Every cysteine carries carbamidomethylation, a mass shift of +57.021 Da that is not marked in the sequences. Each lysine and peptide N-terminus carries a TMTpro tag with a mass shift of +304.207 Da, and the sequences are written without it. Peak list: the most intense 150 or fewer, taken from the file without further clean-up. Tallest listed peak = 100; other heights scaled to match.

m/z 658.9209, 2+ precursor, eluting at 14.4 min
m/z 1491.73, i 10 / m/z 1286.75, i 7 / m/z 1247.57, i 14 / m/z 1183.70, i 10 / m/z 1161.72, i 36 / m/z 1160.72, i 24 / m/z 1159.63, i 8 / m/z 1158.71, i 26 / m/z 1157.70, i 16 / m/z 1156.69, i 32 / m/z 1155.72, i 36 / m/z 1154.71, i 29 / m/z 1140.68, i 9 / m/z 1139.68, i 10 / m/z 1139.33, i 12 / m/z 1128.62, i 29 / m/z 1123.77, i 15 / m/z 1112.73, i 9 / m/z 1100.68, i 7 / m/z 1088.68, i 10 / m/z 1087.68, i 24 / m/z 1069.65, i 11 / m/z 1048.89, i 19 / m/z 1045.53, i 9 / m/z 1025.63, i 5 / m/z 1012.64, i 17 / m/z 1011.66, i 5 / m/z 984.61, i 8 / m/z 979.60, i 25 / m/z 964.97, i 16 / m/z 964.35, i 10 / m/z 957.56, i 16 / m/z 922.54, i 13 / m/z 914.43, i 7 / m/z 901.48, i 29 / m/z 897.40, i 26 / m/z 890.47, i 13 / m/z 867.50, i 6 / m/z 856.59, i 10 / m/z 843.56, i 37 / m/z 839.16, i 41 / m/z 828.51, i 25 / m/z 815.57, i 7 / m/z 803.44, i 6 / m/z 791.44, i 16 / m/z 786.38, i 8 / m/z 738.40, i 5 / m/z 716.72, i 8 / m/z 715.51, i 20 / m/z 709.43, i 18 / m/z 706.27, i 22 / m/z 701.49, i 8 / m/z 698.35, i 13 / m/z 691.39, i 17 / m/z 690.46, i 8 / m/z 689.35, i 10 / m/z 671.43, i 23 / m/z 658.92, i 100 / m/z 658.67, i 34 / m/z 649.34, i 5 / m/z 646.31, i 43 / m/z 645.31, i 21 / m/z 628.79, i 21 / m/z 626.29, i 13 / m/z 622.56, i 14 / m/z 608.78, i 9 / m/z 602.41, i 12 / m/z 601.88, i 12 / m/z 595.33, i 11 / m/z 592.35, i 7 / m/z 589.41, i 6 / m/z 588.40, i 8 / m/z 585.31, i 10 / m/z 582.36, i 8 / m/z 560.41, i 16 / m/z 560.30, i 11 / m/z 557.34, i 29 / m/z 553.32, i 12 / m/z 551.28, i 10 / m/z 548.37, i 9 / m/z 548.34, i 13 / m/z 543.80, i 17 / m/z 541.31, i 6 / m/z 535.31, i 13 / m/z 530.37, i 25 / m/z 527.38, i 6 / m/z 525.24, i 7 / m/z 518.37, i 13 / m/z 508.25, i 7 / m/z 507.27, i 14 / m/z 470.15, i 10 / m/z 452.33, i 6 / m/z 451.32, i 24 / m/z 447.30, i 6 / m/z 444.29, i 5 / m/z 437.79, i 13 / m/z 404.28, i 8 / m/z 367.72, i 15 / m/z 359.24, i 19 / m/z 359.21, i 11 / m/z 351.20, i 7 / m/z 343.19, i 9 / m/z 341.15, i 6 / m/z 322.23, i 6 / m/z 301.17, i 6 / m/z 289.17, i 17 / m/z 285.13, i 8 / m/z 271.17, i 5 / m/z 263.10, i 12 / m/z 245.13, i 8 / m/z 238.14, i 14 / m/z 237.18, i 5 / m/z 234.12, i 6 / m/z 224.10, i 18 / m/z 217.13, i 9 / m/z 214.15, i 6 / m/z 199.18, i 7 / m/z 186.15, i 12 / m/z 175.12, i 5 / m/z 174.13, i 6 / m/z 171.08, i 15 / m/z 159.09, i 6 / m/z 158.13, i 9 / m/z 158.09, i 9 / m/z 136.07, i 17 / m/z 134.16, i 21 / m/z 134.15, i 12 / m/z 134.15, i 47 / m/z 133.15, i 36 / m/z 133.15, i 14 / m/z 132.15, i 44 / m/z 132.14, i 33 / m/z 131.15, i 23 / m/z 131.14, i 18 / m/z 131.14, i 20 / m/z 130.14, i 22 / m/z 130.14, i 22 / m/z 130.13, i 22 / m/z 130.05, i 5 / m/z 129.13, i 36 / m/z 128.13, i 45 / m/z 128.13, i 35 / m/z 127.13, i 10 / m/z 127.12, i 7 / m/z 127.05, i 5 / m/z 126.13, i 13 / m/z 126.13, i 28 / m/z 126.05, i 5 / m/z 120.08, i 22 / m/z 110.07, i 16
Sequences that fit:
* LALLQWIR | good
Mods: only the fixed ones
Elemental formula: C57[13C]7H106N14[15N]2O13
Calculated mass: 1315.8301 Da
Explained intensity: 31%
Backbone bonds with an ion: 5 of 7
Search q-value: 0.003
Protein: UPF0500 protein C1orf216 (C1orf216, Q8TAB5)
Taxon: Homo sapiens
Precursor neutral mass: 1315.827 Da
Residues whose order the peaks leave open: L1-A2, W6-I7
Marked peaks:
reporter ion: 126.13
reporter ion: 126.13
reporter ion: 127.12
reporter ion: 127.13
reporter ion: 128.13
reporter ion: 128.13
reporter ion: 129.13
reporter ion: 130.13
reporter ion: 130.14
reporter ion: 130.14
reporter ion: 131.14
reporter ion: 131.14
reporter ion: 131.15
reporter ion: 132.14
reporter ion: 132.15
reporter ion: 133.15
reporter ion: 133.15
reporter ion: 134.15
reporter ion: 134.15
reporter ion: 134.16
y1-NH3: 158.09
W immonium: 159.09
y1: 175.12
y2-NH3: 271.17
y4-NH3: 585.31
b3: 602.41
precursor^2: 658.92
b4: 715.51
a5: 815.57
y6: 828.51
b5: 843.56

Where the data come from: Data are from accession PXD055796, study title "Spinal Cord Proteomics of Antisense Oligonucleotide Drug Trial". The sample analysed here came from Homo sapiens. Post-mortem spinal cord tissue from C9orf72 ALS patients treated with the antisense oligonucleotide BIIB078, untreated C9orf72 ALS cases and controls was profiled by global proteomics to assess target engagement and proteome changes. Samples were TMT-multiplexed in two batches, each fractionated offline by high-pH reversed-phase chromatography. Proteins were cut into peptides with trypsin. Data were collected with HCD fragmentation on Orbitrap Astral.